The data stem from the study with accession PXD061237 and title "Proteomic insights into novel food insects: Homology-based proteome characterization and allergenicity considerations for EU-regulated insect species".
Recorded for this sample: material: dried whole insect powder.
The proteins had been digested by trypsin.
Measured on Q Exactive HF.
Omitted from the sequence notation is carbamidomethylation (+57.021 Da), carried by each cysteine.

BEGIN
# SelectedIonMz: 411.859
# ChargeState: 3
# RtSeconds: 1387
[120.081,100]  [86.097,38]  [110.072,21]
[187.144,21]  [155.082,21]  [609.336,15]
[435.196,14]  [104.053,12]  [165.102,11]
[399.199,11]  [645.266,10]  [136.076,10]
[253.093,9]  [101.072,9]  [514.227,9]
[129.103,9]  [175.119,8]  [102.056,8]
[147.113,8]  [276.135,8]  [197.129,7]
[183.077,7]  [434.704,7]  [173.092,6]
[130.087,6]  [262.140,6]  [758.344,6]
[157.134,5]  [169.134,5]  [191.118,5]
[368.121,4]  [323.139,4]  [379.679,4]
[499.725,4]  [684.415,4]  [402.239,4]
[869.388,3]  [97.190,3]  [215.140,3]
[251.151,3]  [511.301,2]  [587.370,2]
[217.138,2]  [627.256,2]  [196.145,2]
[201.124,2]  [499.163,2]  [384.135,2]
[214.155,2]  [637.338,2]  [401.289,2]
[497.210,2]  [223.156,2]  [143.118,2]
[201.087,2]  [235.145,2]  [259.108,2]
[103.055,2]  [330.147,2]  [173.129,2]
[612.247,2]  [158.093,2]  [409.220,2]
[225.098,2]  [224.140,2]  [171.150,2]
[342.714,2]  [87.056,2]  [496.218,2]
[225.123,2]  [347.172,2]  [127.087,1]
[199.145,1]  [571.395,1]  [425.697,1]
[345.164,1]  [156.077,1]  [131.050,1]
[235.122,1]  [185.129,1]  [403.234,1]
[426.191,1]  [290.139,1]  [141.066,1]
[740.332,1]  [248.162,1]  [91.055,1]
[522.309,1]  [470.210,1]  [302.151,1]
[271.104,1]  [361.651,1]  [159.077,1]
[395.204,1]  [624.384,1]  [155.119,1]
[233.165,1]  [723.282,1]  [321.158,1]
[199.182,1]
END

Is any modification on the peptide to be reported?
No, there is none to report.

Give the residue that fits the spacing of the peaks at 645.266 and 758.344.
The gap amounts to 113.078; the matching residue is leucine or isoleucine (L/I) at residue mass 113.084.

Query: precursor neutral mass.
1232.555 Da [(m/z − 1.00728) × 3].

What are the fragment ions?
y1	147.113
y2	262.140
y3	399.199
y4	514.227
y5	645.266
y5++	323.139
y6	758.344
y6++	379.679
y8+++	345.164
b2	201.087
y1-H2O	129.103
y1-NH3	130.087
y4-H2O	496.218
y5-H2O	627.256
y7-NH3	869.388
y7-H2O++	434.704
y7-NH3++	435.196
b2-H2O	183.077
b3-H2O	330.147
a1	102.056
a2	173.092
DH-CO internal	225.098
DH internal	253.093
FQ internal	276.135
AFQ internal	347.172
DHD internal	368.121
MDH internal	384.135
MDHD internal	499.163
imm(L/I)	86.097
imm(Q)	101.072
imm(M)	104.053
imm(H)	110.072
imm(F)	120.081

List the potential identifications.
{"EAFQLMDHDK": 0.99}